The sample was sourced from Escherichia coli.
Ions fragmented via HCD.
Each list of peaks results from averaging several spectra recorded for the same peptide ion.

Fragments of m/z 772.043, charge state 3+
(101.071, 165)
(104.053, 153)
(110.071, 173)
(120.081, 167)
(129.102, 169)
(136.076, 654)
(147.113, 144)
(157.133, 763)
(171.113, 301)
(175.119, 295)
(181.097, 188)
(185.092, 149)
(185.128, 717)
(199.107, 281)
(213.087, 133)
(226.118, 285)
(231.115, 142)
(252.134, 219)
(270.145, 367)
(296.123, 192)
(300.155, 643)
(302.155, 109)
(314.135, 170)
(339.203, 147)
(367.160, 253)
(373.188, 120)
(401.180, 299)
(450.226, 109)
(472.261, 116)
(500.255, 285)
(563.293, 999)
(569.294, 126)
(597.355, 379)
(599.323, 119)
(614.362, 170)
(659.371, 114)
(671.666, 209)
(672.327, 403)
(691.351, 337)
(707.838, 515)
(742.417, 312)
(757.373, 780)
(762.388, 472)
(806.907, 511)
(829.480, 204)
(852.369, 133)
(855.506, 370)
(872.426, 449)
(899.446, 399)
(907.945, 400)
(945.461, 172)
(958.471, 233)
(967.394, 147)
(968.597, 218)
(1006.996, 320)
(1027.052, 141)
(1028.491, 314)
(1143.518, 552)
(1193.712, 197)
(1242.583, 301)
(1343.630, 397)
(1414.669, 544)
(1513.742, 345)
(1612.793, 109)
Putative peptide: LADPTAM[+15.9949]VVATVDEHGQPYQR (prob. 0.85)
Modifications: oxidation on M7
Explained intensity: 33%
Protein: Pyridoxine/pyridoxamine 5'-phosphate oxidase (pdxH, P0AFI7)
Protein positions: 47-67
Taxon: Escherichia coli
Annotation:
(101.071, 165) (imm. Q)
(104.053, 153) (imm. M)
(110.071, 173) (imm. H)
(120.081, 167) (n/a)
(129.102, 169) (n/a)
(136.076, 654) (imm. Y)
(147.113, 144) (n/a)
(157.133, 763) (a2)
(171.113, 301) (n/a)
(175.119, 295) (y1)
(181.097, 188) (n/a)
(185.092, 149) (n/a)
(185.128, 717) (b2)
(199.107, 281) (n/a)
(213.087, 133) (n/a)
(226.118, 285) (n/a)
(231.115, 142) (n/a)
(252.134, 219) (internal-PTA-H2O)
(270.145, 367) (internal-PTA)
(296.123, 192) (internal-DPT-H2O)
(300.155, 643) (b3)
(302.155, 109) (n/a)
(314.135, 170) (internal-DPT)
(339.203, 147) (n/a)
(367.160, 253) (n/a)
(373.188, 120) (n/a)
(401.180, 299) (n/a)
(450.226, 109) (n/a)
(472.261, 116) (n/a)
(500.255, 285) (n/a)
(563.293, 999) (y4)
(569.294, 126) (b6)
(597.355, 379) (n/a)
(599.323, 119) (n/a)
(614.362, 170) (n/a)
(659.371, 114) (n/a)
(671.666, 209) (n/a)
(672.327, 403) (y18+++)
(691.351, 337) (y5)
(707.838, 515) (n/a)
(742.417, 312) (n/a)
(757.373, 780) (n/a)
(762.388, 472) (n/a)
(806.907, 511) (n/a)
(829.480, 204) (n/a)
(852.369, 133) (n/a)
(855.506, 370) (n/a)
(872.426, 449) (n/a)
(899.446, 399) (n/a)
(907.945, 400) (n/a)
(945.461, 172) (n/a)
(958.471, 233) (n/a)
(967.394, 147) (n/a)
(968.597, 218) (n/a)
(1006.996, 320) (n/a)
(1027.052, 141) (n/a)
(1028.491, 314) (n/a)
(1143.518, 552) (n/a)
(1193.712, 197) (n/a)
(1242.583, 301) (n/a)
(1343.630, 397) (n/a)
(1414.669, 544) (n/a)
(1513.742, 345) (n/a)
(1612.793, 109) (n/a)